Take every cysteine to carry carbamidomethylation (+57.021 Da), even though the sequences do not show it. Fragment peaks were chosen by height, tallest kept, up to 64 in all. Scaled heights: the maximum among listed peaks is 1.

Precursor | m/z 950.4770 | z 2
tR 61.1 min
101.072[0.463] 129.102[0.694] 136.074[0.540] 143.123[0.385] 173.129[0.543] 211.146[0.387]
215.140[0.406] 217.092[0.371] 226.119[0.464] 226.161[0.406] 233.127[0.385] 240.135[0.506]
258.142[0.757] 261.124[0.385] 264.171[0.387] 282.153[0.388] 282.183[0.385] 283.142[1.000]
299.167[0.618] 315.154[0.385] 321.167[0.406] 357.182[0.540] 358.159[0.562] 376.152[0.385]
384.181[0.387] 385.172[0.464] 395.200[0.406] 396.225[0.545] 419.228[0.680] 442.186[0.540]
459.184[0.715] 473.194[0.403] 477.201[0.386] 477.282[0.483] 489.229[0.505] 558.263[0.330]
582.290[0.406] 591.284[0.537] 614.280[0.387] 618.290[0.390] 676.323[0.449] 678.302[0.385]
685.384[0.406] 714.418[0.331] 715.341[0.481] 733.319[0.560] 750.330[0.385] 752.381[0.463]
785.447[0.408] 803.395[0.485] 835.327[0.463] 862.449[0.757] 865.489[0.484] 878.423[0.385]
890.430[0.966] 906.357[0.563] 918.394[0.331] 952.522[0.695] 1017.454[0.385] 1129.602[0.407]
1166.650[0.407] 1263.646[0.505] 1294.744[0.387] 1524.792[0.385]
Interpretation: DPYTEQTISLFQAMKK - highly likely, 90%
Modifications: none; Monoisotopic mass: 1898.9448 Da; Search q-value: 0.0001; Protein: Plectin (Plec, Q9QXS1); Protein positions: 3917-3932; Organism: Mus musculus; Order taken from the database: D1-Y3, E5-Q6, L10-Q12, A13-K16
Peak identities: 129.10 y1-H2O; 136.07 Imm-Y; 376.15 b3; 459.18 b4-H2O; 477.20 b4; 477.28 y4; 835.33 b7; 865.49 y7; 952.52 y8; 1017.45 b9-H2O; 1166.65 y10; 1524.79 y13

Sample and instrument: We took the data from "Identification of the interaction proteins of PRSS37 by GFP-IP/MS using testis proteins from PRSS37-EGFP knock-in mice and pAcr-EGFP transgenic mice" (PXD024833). Organism of origin: Mus musculus. Sample conditions: material: testis; genotype: PRSS37-EGFP knock-in heterozygous; extract: anti-GFP immunoprecipitation. The protein sample was treated with trypsin for digestion. Data were collected on TripleTOF 5600.